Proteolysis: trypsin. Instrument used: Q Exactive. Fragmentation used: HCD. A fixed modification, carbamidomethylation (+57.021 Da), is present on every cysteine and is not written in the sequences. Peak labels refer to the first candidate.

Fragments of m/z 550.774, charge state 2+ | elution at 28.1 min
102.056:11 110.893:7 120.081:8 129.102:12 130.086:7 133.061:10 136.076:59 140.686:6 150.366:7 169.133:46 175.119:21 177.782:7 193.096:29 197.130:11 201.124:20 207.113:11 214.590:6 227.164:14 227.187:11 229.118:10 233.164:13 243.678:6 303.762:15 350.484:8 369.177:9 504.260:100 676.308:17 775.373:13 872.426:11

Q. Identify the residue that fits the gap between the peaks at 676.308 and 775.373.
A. Observed difference: 99.065. Matching residue: valine (V). Residue mass: 99.068.

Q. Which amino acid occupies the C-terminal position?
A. R, arginine.

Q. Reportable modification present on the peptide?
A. No modification to report.

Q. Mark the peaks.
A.
| m/z | ion |
|---|---|
| 175.119 | y1 +R |
| 504.260 | y4 +PTM |
| 676.308 | y6 +GD |
| 775.373 | y7 +V |
| 872.426 | y8 +P |
| 229.118 | b2 +VE |
| 201.124 | a2 |
| 369.177 | int. PVGD |
| 102.056 | immonium E |

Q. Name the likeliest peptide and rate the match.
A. VEPVGDPTMR
Estimated confidence: 0.99